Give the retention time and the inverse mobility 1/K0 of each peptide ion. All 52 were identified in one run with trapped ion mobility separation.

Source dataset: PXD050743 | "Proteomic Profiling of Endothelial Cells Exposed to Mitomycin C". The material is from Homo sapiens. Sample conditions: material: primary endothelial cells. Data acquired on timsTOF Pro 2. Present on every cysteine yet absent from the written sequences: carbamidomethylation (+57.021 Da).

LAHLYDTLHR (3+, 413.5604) RT 16.8 min; 1/K0 = 0.744
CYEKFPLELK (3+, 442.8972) RT 32.1 min; 1/K0 = 0.778
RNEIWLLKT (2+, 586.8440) RT 34.8 min; 1/K0 = 0.908
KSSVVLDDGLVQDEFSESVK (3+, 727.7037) RT 39.9 min; 1/K0 = 0.916
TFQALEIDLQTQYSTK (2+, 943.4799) RT 46.4 min; 1/K0 = 1.148
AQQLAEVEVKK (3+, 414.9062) RT 12.2 min; 1/K0 = 0.748
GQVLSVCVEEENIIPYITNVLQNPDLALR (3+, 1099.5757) RT 63.4 min; 1/K0 = 1.127
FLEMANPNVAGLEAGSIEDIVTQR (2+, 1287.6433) RT 58.4 min; 1/K0 = 1.336
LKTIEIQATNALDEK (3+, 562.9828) RT 28.5 min; 1/K0 = 0.795
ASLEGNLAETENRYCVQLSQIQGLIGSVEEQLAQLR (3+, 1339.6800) RT 64.0 min; 1/K0 = 1.230
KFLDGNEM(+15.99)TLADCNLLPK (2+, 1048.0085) RT 40.0 min; 1/K0 = 1.224
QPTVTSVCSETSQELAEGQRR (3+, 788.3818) RT 22.2 min; 1/K0 = 1.025
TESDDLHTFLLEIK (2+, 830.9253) RT 50.5 min; 1/K0 = 1.104
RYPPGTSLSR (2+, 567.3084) RT 9.7 min; 1/K0 = 0.907
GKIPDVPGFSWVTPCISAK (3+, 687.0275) RT 52.6 min; 1/K0 = 0.878
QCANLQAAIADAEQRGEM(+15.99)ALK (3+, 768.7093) RT 46.3 min; 1/K0 = 1.068
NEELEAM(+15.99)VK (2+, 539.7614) RT 15.2 min; 1/K0 = 0.880
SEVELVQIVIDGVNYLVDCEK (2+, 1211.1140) RT 64.2 min; 1/K0 = 1.334
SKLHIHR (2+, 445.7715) RT 5.5 min; 1/K0 = 0.795
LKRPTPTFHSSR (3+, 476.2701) RT 8.1 min; 1/K0 = 0.750
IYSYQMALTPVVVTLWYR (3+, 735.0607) RT 62.6 min; 1/K0 = 1.040
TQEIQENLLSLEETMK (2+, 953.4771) RT 50.3 min; 1/K0 = 1.169
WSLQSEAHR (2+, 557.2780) RT 14.4 min; 1/K0 = 0.890
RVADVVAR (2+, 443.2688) RT 8.4 min; 1/K0 = 0.843
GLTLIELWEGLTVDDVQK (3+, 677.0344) RT 63.4 min; 1/K0 = 0.943
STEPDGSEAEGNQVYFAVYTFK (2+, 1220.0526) RT 48.3 min; 1/K0 = 1.296
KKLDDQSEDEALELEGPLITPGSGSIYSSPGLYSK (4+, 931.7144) RT 49.9 min; 1/K0 = 1.112
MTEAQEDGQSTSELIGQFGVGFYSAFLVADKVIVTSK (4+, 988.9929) RT 64.0 min; 1/K0 = 1.190
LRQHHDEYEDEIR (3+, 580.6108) RT 8.3 min; 1/K0 = 0.865
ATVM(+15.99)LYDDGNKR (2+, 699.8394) RT 12.5 min; 1/K0 = 1.018
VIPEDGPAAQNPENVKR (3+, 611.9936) RT 13.7 min; 1/K0 = 0.861
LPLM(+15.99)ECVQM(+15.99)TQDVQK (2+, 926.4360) RT 23.4 min; 1/K0 = 1.111
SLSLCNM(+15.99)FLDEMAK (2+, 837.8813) RT 50.7 min; 1/K0 = 1.073
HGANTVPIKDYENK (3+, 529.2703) RT 10.7 min; 1/K0 = 0.882
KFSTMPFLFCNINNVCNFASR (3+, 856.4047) RT 56.8 min; 1/K0 = 0.986
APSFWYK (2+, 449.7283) RT 27.5 min; 1/K0 = 0.784
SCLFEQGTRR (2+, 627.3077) RT 12.5 min; 1/K0 = 0.950
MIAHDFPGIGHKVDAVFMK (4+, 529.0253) RT 37.4 min; 1/K0 = 0.856
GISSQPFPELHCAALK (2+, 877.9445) RT 34.4 min; 1/K0 = 1.112
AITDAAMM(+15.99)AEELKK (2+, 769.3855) RT 21.8 min; 1/K0 = 1.091
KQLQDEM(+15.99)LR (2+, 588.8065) RT 8.5 min; 1/K0 = 0.926
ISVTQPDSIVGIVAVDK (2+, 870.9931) RT 50.0 min; 1/K0 = 1.120
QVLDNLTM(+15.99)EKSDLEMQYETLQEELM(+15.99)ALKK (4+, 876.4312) RT 59.0 min; 1/K0 = 1.040
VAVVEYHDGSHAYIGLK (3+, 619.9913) RT 25.2 min; 1/K0 = 0.952
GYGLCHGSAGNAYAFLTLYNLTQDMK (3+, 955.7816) RT 59.9 min; 1/K0 = 1.181
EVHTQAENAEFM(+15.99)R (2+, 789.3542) RT 10.1 min; 1/K0 = 1.029
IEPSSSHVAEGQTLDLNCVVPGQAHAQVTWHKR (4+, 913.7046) RT 31.1 min; 1/K0 = 1.058
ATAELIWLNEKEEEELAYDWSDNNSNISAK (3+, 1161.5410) RT 54.6 min; 1/K0 = 1.307
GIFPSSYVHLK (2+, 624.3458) RT 35.7 min; 1/K0 = 0.970
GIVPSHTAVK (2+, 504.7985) RT 11.1 min; 1/K0 = 0.859
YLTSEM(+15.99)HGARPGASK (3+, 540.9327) RT 7.0 min; 1/K0 = 0.856
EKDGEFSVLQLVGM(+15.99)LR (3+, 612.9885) RT 58.0 min; 1/K0 = 0.797